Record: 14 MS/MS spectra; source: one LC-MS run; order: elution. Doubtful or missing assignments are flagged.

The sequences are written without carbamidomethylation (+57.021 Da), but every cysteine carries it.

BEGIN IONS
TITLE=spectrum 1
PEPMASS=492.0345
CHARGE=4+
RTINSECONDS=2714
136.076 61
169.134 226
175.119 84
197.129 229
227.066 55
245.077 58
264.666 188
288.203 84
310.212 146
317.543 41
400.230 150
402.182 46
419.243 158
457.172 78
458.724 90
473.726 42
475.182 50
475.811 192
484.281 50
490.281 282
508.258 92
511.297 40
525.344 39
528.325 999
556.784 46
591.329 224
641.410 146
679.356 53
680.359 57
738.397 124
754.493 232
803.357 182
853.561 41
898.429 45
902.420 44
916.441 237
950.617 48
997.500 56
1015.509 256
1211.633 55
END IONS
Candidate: no confident match

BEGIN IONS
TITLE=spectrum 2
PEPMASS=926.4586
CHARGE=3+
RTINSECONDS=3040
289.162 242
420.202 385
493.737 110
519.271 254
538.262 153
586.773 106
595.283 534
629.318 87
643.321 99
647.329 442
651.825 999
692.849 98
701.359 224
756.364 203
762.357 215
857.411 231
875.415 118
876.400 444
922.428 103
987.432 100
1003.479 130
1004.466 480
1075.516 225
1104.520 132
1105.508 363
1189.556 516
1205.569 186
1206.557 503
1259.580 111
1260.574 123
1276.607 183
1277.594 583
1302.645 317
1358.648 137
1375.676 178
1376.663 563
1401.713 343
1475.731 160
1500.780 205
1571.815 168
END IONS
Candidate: ADERGNITFANLVVATTQNN[Deamidated]QVMNR
ID confidence: 98%
Mass error: -0.8 ppm
Residues whose order the peaks leave open: A1-I7, F9-A10, T17-Q18, N24-R25
Peak annotations: 289.162 y2 | 420.202 y3 | 493.737 b9-H2O²⁺ | 519.271 y4 | 538.262 b10²⁺ | 586.773 b11-NH3²⁺ | 595.283 b11²⁺ | 647.329 y5 | 651.825 b12²⁺ | 692.849 b13-NH3²⁺ | 701.359 b13²⁺ | 756.364 b7 | 762.357 y6 | 857.411 b8 | 876.400 y7 | 987.432 y8-NH3 | 1075.516 b10 | 1105.508 y9 | 1189.556 b11 | 1206.557 y10 | 1259.580 y11-H2O | 1260.574 y11-NH3 | 1277.594 y11 | 1302.645 b12 | 1358.648 y12-H2O | 1376.663 y12 | 1401.713 b13 | 1475.731 y13 | 1500.780 b14 | 1571.815 b15

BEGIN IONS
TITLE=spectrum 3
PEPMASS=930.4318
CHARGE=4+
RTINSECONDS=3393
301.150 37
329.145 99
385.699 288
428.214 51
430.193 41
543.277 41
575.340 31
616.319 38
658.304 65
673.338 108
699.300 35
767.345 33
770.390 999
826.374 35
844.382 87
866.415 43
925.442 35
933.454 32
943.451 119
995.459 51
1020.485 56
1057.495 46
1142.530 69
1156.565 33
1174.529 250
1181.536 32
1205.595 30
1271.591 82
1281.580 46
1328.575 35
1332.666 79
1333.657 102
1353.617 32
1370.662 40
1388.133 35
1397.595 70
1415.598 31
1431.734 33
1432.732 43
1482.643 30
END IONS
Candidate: TQAELDWVGGVDVPDAQFAHVEWM[Oxidation]SYPGGAQNAR picked at isotope +1
ID confidence: 98%
Residues whose order the peaks leave open: T1-A3, P14-V21, E22-M24, G29-R34
Peak annotations: 301.150 b3 | 329.145 int(QAE) | 385.699 y8²⁺ | 430.193 b4 | 543.277 b5 | 616.319 y6 | 658.304 b6 | 673.338 y7 | 770.390 y8 | 826.374 b7-H2O | 844.382 b7 | 925.442 b8-H2O | 933.454 y9 | 943.451 b8 | 1020.485 y10 | 1057.495 b10 | 1142.530 y21-CH4SO²⁺ | 1156.565 b11 | 1174.529 y21²⁺ | 1271.591 b12 | 1281.580 y23²⁺ | 1370.662 b13 | 1388.133 y26²⁺ | 1482.643 y13

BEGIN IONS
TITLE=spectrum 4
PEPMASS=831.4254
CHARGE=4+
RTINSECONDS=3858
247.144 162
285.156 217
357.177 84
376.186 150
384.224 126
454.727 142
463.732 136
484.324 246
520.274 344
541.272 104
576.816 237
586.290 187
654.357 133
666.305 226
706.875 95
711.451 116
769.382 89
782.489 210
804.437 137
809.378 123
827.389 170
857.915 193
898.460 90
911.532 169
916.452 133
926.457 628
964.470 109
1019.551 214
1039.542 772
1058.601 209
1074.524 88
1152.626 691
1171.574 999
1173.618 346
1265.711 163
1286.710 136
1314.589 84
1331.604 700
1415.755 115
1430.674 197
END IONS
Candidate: LRPEDESVLLIENVGNLVCPSAFDLGEAHK picked at isotope +1
ID confidence: 99%
Residues whose order the peaks leave open: L1-S7, N13-V14, G15-L17, S21-A22, G26-K30
Peak annotations: 285.156 int(GNL) | 357.177 int(IEN) | 376.186 y7-H2O²⁺ | 384.224 int(VGNL) | 454.727 b8-H2O²⁺ | 463.732 b8²⁺ | 520.274 b9²⁺ | 541.272 y5 | 576.816 b10²⁺ | 586.290 y11²⁺ | 654.357 y6 | 666.305 y12²⁺ | 769.382 y7 | 804.437 b14²⁺ | 809.378 b7-H2O | 827.389 b7 | 857.915 y16²⁺ | 898.460 a8 | 916.452 y8 | 926.457 b8 | 964.470 y18²⁺ | 1039.542 b9 | 1074.524 y10 | 1152.626 b10 | 1171.574 y11 | 1265.711 b11 | 1314.589 y12-NH3 | 1331.604 y12 | 1430.674 y13

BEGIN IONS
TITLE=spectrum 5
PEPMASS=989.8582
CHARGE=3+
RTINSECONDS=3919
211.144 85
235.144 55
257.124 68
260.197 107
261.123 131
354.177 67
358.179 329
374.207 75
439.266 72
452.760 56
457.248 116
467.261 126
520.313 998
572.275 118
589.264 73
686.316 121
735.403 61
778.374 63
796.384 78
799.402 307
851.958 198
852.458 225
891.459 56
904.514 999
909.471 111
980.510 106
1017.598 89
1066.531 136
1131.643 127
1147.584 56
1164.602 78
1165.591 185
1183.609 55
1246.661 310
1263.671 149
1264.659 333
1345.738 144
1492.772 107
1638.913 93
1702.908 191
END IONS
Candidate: GAGPALN[Deamidated]DVLAGQVPIM[Oxidation]VDNLPSSIPYIK picked at isotope +1
ID confidence: 90%
Residues whose order the peaks leave open: G1-A5, N7-V9, G12-Q13, P15-I16, P22-I25, P26-Y27, I28-K29
Peak annotations: 211.144 int(PI) | 257.124 int(AGQ) | 260.197 y2 | 261.123 int(PY) | 354.177 b5 | 358.179 int(PIM[Oxidation]) | 374.207 int(IPY) | 439.266 a6 | 452.760 y8²⁺ | 457.248 int(VPIM[Oxidation]) | 467.261 b6 | 520.313 y4 | 572.275 int(PIM[Oxidation]VD) | 686.316 int(PIM[Oxidation]VDN) | 778.374 b9-H2O | 796.384 b9 | 851.958 y15²⁺ | 852.458 y15²⁺+i | 891.459 b10-H2O | 904.514 y8 | 909.471 b10 | 980.510 b11 | 1017.598 y9 | 1131.643 y10 | 1147.584 b13-H2O | 1165.591 b13 | 1246.661 y11 | 1264.659 b14 | 1345.738 y12 | 1492.772 y13 | 1638.913 y15-CH4SO | 1702.908 y15

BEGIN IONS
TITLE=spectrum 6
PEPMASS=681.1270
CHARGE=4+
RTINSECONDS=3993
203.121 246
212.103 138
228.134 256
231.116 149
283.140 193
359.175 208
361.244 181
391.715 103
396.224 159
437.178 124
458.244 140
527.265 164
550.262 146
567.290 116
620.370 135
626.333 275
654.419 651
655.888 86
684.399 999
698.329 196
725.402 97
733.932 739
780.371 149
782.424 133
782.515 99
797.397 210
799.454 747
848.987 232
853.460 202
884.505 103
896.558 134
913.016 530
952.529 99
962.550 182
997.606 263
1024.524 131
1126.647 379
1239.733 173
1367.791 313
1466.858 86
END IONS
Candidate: GNPNALMVVGAVMVGAIETNKPPVTLK picked at isotope +1
ID confidence: 99%
Residues whose order the peaks leave open: G1-L6, P22-V24, T25-K27
Peak annotations: 203.121 int(MV-CO) | 212.103 int(NP) | 228.134 int(VGA) | 231.116 int(MV) | 283.140 int(PNA) | 359.175 int(GAVM) | 361.244 y3 | 396.224 int(PNAL) | 437.178 b5-NH3 | 527.265 int(PNALM) | 550.262 b6-NH3 | 567.290 b6 | 620.370 y11²⁺ | 626.333 int(PNALMV) | 654.419 y6 | 655.888 y12²⁺ | 684.399 y13²⁺ | 698.329 b7 | 733.932 y14²⁺ | 780.371 b8-NH3 | 782.515 y7 | 797.397 b8 | 799.454 y15²⁺ | 848.987 y16²⁺ | 884.505 y17²⁺ | 896.558 y8 | 913.016 y18²⁺ | 962.550 y19²⁺ | 997.606 y9 | 1024.524 b11 | 1126.647 y10 | 1239.733 y11 | 1367.791 y13 | 1466.858 y14

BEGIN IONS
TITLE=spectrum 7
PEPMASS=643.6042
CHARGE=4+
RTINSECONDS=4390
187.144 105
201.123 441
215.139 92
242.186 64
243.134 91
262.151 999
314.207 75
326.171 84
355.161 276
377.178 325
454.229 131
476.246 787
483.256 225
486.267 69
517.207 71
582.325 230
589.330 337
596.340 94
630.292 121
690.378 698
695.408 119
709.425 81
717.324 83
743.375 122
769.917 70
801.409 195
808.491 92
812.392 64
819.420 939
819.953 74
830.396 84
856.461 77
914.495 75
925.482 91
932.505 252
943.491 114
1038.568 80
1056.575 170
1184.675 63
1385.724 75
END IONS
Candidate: SLLDQCLLLKPEQVIETIVDSR picked at isotope +2
ID confidence: 99%
Residues whose order the peaks leave open: S1-L2, D4-C6, P11-Q13, S21-R22
Peak annotations: 187.144 int(TI-CO) | 201.123 b2 | 215.139 int(TI) | 242.186 int(LK) | 243.134 int(IE) | 262.151 y2 | 314.207 b3 | 355.161 int(PEQ) | 377.178 y3 | 454.229 int(PEQV) | 476.246 y4 | 483.256 int(KPEQ) | 517.207 int(LDQC) | 589.330 y5 | 690.378 y6 | 717.324 b6 | 769.917 b13²⁺ | 801.409 y7-H2O | 812.392 b7-H2O | 819.420 y7 | 914.495 y8-H2O | 925.482 b8-H2O | 932.505 y8 | 943.491 b8 | 1038.568 b9-H2O | 1056.575 b9 | 1184.675 b10 | 1385.724 y12

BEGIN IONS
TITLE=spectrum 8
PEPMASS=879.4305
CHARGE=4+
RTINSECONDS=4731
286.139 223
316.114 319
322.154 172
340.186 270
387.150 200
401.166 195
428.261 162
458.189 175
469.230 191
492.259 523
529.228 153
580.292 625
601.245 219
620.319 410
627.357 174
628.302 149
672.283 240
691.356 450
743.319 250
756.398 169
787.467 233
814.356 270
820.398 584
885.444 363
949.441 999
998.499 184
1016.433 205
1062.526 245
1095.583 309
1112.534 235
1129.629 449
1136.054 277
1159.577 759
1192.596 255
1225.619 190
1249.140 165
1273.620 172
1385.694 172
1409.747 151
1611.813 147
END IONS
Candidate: DVADEAAAAMALIENIQREDLNPLEEAQGIM[Oxidation]R picked at isotope +2
ID confidence: 99%
Residues whose order the peaks leave open: D1-A3, E5-A6, M10-A11, E14-L21, G29-I30, M31-R32
Peak annotations: 286.139 b3 | 316.114 int(ADE) | 322.154 y2 | 340.186 int(PLE) | 387.150 int(ADEA) | 401.166 b4 | 428.261 y4-CH4SO | 458.189 int(EEAQ) | 469.230 int(PLEE) | 492.259 y4 | 580.292 y10²⁺ | 601.245 b6 | 620.319 y5 | 627.357 y6-CH4SO | 628.302 y11-H2O²⁺ | 672.283 b7 | 691.356 y6 | 743.319 b8 | 756.398 y7-CH4SO | 814.356 b9 | 820.398 y7 | 885.444 y8-CH4SO | 949.441 y8 | 1016.433 b11 | 1062.526 y9 | 1095.583 y10-CH4SO | 1136.054 y19²⁺ | 1159.577 y10 | 1192.596 y20²⁺ | 1249.140 y21²⁺ | 1273.620 y11 | 1385.694 y24²⁺

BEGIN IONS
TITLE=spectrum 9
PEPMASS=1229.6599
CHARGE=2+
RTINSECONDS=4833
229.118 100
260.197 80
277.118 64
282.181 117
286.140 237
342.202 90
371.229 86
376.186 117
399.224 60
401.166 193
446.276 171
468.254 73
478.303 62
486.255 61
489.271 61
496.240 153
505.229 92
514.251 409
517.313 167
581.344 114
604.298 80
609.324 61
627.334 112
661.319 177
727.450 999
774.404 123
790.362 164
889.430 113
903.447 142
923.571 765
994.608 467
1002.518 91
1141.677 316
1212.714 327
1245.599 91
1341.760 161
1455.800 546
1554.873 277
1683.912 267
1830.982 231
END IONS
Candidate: IGDIDLFEVNEAFAPVPLAWLK picked at isotope +1
ID confidence: 99%
Residues whose order the peaks leave open: I1-D3, P15-V16, P17-L18, L21-K22
Peak annotations: 229.118 int(DI) | 260.197 y2 | 277.118 int(FE) | 282.181 int(PLA) | 286.140 b3 | 342.202 int(IDL) | 371.229 a4 | 376.186 int(DLF) | 399.224 b4 | 401.166 int(GDID) | 446.276 y3 | 478.303 int(PVPLA) | 486.255 a5 | 489.271 int(IDLF) | 496.240 b5-H2O | 505.229 int(DLFE) | 514.251 b5 | 517.313 y4 | 581.344 int(PLAWL) | 609.324 b6-H2O | 627.334 b6 | 727.450 y6 | 774.404 b7 | 903.447 b8 | 923.571 y8 | 994.608 y9 | 1002.518 b9 | 1141.677 y10 | 1212.714 y11 | 1245.599 b11 | 1341.760 y12 | 1455.800 y13 | 1554.873 y14 | 1683.912 y15 | 1830.982 y16

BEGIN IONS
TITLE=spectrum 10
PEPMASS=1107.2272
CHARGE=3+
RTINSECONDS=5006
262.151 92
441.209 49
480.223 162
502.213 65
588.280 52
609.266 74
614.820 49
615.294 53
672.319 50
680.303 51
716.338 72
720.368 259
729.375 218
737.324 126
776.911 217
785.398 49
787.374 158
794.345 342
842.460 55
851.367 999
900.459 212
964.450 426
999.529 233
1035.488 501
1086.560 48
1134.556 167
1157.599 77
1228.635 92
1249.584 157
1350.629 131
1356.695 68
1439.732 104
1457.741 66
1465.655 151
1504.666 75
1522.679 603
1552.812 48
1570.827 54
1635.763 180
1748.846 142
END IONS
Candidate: LCGSGLQAIVSAAQTILLGDTDVAIGGGAESMSR picked at isotope +1
ID confidence: 99%
Residues whose order the peaks leave open: L1-L6, S31-M32, S33-R34
Peak annotations: 262.151 y2 | 480.223 y4 | 588.280 b6 | 609.266 y5 | 680.303 y6 | 716.338 b7 | 737.324 y7 | 787.374 b8 | 794.345 y8 | 851.367 y9 | 900.459 b9 | 964.450 y10 | 999.529 b10 | 1035.488 y11 | 1086.560 b11 | 1134.556 y12 | 1157.599 b12 | 1228.635 b13 | 1249.584 y13 | 1350.629 y14 | 1356.695 b14 | 1439.732 b15-H2O | 1457.741 b15 | 1465.655 y15 | 1504.666 y16-H2O | 1522.679 y16 | 1552.812 b16-H2O | 1570.827 b16 | 1635.763 y17 | 1748.846 y18

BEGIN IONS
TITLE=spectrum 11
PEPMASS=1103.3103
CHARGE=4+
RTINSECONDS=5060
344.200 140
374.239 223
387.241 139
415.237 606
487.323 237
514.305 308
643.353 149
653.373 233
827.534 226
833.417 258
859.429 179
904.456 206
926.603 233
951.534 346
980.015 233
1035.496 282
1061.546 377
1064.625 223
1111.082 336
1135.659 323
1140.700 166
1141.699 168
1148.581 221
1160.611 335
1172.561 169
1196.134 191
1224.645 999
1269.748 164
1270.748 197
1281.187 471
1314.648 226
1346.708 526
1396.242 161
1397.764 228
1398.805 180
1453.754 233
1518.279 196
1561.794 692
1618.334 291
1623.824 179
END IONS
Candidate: AVLMVESEANQLSEDVMLGAVVYGHEQMQIAINAIHELVR picked at isotope +3
ID confidence: 98%
Residues whose order the peaks leave open: A1-M4, S7-E8, A9-Q11, G24-I30, N33-I35, H36-R40
Peak annotations: 344.200 int(VLM) | 387.241 a4 | 415.237 b4 | 514.305 b5 | 643.353 b6 | 653.373 y5 | 859.429 b8 | 951.534 y8 | 980.015 y17²⁺ | 1061.546 y18²⁺ | 1064.625 y9 | 1111.082 y19²⁺ | 1135.659 y10 | 1160.611 y20²⁺ | 1172.561 b11 | 1196.134 y21²⁺ | 1224.645 y22²⁺ | 1281.187 y23²⁺ | 1346.708 y24²⁺ | 1396.242 y25²⁺ | 1453.754 y26²⁺ | 1518.279 y27²⁺ | 1561.794 y28²⁺ | 1618.334 y29²⁺

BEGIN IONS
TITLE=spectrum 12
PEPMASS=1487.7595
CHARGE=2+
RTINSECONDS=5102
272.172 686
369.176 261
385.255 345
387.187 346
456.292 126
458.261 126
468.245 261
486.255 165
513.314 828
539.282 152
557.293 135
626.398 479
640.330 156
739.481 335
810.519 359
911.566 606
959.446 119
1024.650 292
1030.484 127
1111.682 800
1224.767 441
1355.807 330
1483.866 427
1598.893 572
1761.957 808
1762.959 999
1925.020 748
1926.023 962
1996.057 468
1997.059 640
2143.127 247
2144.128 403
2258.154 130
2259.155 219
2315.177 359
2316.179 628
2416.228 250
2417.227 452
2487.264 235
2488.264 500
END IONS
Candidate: GLDTVATGDFAYYDQMLSLTALLGALPR picked at isotope +2
ID confidence: 99%
Residues whose order the peaks leave open: G1-T4, P27-R28
Peak annotations: 272.172 y2 | 369.176 b4-H2O | 385.255 y3 | 387.187 b4 | 456.292 y4 | 458.261 a5 | 468.245 b5-H2O | 486.255 b5 | 513.314 y5 | 539.282 b6-H2O | 557.293 b6 | 626.398 y6 | 640.330 b7-H2O | 739.481 y7 | 810.519 y8 | 911.566 y9 | 959.446 b10-H2O | 1024.650 y10 | 1030.484 b11-H2O | 1111.682 y11 | 1224.767 y12 | 1355.807 y13 | 1483.866 y14 | 1598.893 y15 | 1761.957 y16 | 1762.959 y16+i | 1925.020 y17 | 1926.023 y17+i | 1996.057 y18 | 1997.059 y18+i | 2143.127 y19 | 2144.128 y19+i | 2258.154 y20 | 2259.155 y20+i | 2315.177 y21 | 2316.179 y21+i | 2416.228 y22 | 2417.227 y22+i | 2487.264 y23 | 2488.264 y23+i

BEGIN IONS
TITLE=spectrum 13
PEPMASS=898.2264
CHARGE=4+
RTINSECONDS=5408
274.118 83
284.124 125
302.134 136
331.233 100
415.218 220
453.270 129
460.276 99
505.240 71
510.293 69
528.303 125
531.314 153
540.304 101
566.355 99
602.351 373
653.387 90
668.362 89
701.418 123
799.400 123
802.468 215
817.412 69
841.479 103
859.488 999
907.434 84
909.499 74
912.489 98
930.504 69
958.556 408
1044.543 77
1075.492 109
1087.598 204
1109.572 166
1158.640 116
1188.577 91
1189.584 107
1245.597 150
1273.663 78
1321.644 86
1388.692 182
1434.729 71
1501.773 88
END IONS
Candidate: ATELLGTMLGGYNISPLIELLDDAEVGTVAAEALK picked at isotope +2
ID confidence: 99%
Residues whose order the peaks leave open: A1-E3, G6-M8, Y12-N13, S15-L20, A33-K35
Peak annotations: 284.124 b3-H2O | 302.134 b3 | 331.233 y3 | 415.218 b4 | 453.270 int(PLIE) | 460.276 y4 | 510.293 b5-H2O | 528.303 b5 | 531.314 y5 | 566.355 int(PLIEL) | 602.351 y6 | 668.362 b7-H2O | 701.418 y7 | 799.400 b8-H2O | 802.468 y8 | 817.412 b8 | 841.479 y9-H2O | 859.488 y9 | 912.489 b9-H2O | 930.504 b9 | 958.556 y10 | 1044.543 b11 | 1087.598 y11 | 1158.640 y12 | 1189.584 b12-H2O | 1273.663 y13 | 1321.644 b13 | 1388.692 y14 | 1434.729 b14 | 1501.773 y15

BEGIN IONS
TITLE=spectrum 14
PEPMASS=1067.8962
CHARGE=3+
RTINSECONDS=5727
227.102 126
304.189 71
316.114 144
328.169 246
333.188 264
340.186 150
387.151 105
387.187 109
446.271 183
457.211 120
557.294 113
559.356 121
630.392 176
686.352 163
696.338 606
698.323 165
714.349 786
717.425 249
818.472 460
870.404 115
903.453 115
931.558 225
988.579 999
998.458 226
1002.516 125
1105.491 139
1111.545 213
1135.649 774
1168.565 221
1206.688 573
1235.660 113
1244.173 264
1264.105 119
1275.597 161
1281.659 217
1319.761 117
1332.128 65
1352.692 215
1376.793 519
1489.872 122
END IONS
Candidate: EGSLPMVPPTVMGDATGALGLAFGITSAILSAR picked at isotope +1
ID confidence: 90%
Residues whose order the peaks leave open: E1-L4, P5-V7, P8-A18, S31-R33
Peak annotations: 328.169 int(PMV) | 333.188 y3 | 387.187 b4 | 446.271 y4 | 559.356 y5 | 630.392 y6 | 686.352 a7 | 696.338 b7-H2O | 714.349 b7 | 717.425 y7 | 818.472 y8 | 931.558 y9 | 988.579 y10 | 1135.649 y11 | 1206.688 y12 | 1235.660 y26-NH3²⁺ | 1244.173 y26²⁺ | 1319.761 y13 | 1376.793 y14 | 1489.872 y15

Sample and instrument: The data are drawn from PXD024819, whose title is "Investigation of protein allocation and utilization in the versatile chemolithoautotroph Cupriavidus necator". Sample source (organism): Cupriavidus necator H16. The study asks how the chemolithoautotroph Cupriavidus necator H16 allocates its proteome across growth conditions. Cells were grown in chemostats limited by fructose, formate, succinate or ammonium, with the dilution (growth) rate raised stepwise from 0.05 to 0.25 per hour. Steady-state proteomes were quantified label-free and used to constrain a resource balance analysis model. Experimental condition: strain: H16 (DSM 428); genome: GCA_000009285.2; material: whole cells; setting: chemostat steady state; medium: minimal medium, ammonium limitation (fructose carbon source); dilution rate: 0.20 per hour. For digestion, trypsin was used. The measurements used Q Exactive HF as the mass spectrometer and HCD for fragmentation.